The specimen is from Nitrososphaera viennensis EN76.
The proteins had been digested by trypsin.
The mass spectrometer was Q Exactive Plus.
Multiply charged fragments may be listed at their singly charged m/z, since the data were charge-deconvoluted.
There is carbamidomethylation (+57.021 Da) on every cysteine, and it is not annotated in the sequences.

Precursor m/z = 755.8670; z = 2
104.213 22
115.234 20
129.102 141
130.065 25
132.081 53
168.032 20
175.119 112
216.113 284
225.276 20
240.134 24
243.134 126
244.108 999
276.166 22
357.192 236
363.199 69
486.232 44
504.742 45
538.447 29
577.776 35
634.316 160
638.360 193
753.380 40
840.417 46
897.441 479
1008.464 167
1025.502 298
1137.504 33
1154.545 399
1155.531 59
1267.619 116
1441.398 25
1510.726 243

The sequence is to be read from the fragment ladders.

The 2+ precursor at m/z 755.8670 corresponds to a neutral mass of 1509.719 Da.

Series: y; read from: C-terminus; start: water plus a proton (19.018):
y1 175.119: +156.101 = R
y2 276.166: +101.047 = T
y3 363.199: +87.033 = S
y5 638.360: +275.161 = a gap consistent with F + K
y6 753.380: +115.020 = D
y7 840.417: +87.037 = S
y8 897.441: +57.024 = G
y9 1025.502: +128.061 = Q
y10 1154.545: +129.043 = E
y11 1267.619: +113.074 = L/I
Last y ion to whole peptide (MH+): 243.11 = a gap consistent with D + K, or G + W

b series, reading in from the N-terminus, initial value a proton (1.007):
b2 244.108: +243.101 = a gap consistent with D + Q, or E + N, or G + W
b3 357.192: +113.084 = L/I
b4 486.232: +129.040 = E

The steps fix [243.101 Da]LEQGSD[275.161 Da]STR, where a mass stands for residues that they leave open. Mass does not tell L from I, so L stands for either.

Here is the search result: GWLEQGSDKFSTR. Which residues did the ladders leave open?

GW weighs 243.101, for the gap of 243.101.
KF weighs 275.163, for the gap of 275.161.
Total: 1509.721 Da calculated, 1509.719 Da from the precursor.

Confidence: 99%
Labelled peaks: b_2 (244.11) | y_8 (897.44) | y_10 (1154.55) | y_9 (1025.50) | a_2 (216.11) | precursor (1510.73) | b_3 (357.19) | y_5 (638.36) | y_9-NH3 (1008.46) | y_11^2 (634.32) | int. LE (243.13) | y_11 (1267.62) | y_1 (175.12) | y_3 (363.20) | y_7 (840.42) | y_9-NH3^2 (504.74) | b_4 (486.23) | y_6 (753.38) | y_10^2 (577.78) | y_10-NH3 (1137.50) | y_2 (276.17)